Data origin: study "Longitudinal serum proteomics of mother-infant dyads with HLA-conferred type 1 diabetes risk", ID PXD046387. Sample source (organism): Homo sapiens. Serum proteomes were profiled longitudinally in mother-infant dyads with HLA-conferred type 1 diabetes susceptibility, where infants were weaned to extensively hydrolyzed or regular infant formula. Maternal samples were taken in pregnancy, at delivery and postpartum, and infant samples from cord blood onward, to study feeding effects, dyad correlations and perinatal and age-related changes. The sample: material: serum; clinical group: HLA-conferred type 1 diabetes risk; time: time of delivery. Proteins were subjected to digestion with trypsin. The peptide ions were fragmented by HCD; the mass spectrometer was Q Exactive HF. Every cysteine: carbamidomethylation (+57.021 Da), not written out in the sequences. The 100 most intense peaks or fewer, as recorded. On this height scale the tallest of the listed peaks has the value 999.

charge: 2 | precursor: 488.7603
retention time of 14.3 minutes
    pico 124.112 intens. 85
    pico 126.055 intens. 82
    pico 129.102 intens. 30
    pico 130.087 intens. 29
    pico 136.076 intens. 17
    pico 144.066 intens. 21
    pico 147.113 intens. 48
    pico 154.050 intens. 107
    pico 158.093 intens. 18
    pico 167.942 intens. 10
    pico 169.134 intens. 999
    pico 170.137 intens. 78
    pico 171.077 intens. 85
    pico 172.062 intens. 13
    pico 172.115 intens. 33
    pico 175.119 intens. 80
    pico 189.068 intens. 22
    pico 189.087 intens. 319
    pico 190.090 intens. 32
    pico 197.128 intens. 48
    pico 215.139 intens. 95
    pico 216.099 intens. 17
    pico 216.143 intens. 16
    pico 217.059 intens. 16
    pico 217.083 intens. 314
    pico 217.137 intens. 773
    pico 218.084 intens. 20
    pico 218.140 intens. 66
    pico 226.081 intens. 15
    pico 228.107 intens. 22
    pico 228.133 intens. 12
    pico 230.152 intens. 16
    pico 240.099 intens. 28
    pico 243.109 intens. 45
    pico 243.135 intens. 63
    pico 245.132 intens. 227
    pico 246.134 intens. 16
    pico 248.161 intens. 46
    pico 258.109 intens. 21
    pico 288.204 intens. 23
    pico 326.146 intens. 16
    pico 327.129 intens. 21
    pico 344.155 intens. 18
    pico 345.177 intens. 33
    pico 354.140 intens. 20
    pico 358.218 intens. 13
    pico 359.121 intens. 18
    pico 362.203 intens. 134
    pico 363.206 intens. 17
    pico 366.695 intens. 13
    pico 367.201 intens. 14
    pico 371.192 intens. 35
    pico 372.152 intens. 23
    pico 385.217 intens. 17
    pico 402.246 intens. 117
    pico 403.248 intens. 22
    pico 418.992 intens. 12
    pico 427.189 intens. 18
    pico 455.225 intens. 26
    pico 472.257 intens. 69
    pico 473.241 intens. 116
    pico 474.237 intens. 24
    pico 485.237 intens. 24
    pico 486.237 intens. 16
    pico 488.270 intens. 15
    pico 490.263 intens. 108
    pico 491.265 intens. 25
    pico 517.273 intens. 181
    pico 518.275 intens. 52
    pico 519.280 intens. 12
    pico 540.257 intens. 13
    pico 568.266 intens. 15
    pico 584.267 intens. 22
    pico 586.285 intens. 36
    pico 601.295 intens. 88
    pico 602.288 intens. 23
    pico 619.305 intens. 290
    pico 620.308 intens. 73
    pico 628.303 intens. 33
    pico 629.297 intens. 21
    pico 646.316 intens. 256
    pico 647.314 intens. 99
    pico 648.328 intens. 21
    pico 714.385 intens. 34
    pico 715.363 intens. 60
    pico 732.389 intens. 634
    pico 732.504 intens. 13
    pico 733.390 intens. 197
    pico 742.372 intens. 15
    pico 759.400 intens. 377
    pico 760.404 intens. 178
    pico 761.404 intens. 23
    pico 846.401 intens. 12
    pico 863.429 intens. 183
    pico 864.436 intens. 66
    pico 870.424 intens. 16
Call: LMIEQNTK
Reliability: very strong
Modifications: none
Formula: C41H73N11O14S
Share of listed intensity explained: 46%
Bonds covered: 6 of 7
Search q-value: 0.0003
Taxon: Homo sapiens
Neutral mass: 975.506 Da
Residues the ladder does not order: E4-Q5
Peak annotations: 217.137 is a2; 732.389 is y6; 619.305 is y5; 245.132 is b2; 733.390 is y6 isotope; 863.429 is y7; 362.203 is y3; 473.241 is y4-NH3; 215.139 is int IE-CO; 601.295 is y5-H2O; 620.308 is y5 isotope; 472.257 is y4-H2O; 218.140 is a2 isotope; 864.436 is y7 isotope; 243.135 is int IE; 715.363 is y6-NH3; 147.113 is y1; 248.161 is y2; 243.109 is int QN; 371.192 is int IEQ; 714.385 is y6-H2O; 345.177 is y3-NH3; 129.102 is y1-H2O; 130.087 is y1-NH3; 240.099 is int EQ-H2O; 485.237 is int IEQN; 372.152 is int EQN; 258.109 is int EQ; 354.140 is int EQN-H2O; 344.155 is int QNT; 216.099 is int NT; 363.206 is y3 isotope; 326.146 is int QNT-H2O; 230.152 is y2-H2O; 486.237 is int IEQN isotope; 246.134 is b2 isotope; 216.143 is int IE-CO isotope; 358.218 is b3; 366.695 is y6^2; 846.401 is y7-NH3